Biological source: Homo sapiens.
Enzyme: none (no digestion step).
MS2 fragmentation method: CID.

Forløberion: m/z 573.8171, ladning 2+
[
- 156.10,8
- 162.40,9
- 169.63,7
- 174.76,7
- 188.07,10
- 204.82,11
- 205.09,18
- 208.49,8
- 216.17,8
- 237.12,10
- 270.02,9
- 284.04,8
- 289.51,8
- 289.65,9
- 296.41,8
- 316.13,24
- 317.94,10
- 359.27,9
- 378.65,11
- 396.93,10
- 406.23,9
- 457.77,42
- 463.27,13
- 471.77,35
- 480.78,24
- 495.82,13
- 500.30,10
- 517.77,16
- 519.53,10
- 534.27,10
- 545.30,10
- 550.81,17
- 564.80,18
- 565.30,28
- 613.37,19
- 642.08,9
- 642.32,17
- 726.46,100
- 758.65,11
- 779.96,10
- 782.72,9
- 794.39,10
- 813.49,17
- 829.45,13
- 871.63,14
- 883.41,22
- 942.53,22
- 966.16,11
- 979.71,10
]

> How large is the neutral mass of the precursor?
1145.620 Da, found by subtracting 1.00728 from the m/z and multiplying the difference by 2.

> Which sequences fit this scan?
RSKQLISEW
Confidence: almost certain

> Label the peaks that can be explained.
  205.09 y1
  316.13 y2-H2O
  471.77 b8 2+
  500.30 b4
  564.80 prec-H2O 2+
  565.30 prec-NH3 2+
  613.37 b5
  726.46 b6
  813.49 b7
  942.53 b8

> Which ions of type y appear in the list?
y1.

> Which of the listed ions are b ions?
b4, b5, b6, b7 and b8.